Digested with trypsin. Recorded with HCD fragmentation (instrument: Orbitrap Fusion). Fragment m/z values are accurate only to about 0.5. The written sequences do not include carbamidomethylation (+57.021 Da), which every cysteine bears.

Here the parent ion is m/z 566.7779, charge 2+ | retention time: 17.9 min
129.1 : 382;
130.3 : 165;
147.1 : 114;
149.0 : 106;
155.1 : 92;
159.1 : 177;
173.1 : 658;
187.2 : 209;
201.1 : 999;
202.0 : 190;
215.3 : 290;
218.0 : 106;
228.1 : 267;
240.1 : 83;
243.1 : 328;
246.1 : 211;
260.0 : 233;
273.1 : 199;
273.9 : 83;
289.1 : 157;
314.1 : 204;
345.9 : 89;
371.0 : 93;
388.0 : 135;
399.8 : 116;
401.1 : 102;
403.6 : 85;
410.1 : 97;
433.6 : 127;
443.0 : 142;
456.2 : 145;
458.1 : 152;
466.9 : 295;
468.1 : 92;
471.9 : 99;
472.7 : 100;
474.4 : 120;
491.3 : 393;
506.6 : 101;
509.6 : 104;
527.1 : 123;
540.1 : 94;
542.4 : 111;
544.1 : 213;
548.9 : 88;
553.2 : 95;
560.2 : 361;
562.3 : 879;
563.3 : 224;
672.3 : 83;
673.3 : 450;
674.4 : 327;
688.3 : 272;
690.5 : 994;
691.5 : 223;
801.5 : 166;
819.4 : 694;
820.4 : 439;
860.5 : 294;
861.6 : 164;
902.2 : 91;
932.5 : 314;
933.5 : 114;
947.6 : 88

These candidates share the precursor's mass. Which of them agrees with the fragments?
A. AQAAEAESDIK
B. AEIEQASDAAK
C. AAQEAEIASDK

Choice B (AEIEQASDAAK).

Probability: 0.99
Peak identities: y(1) = 147.1; y(3) = 289.1; y(5) = 491.3; y(5)(2+) = 246.1; y(6) = 562.3; y(7) = 690.5; y(7)(2+) = 345.9; y(8) = 819.4; y(9) = 932.5; y(9)(2+) = 466.9; b(2) = 201.1; b(3) = 314.1; y(1)-18 = 129.1; y(7)-17 = 673.3; a(2) = 173.1; y(6) 13C = 563.3; y(7) 13C = 691.5; y(8) 13C = 820.4; y(9) 13C = 933.5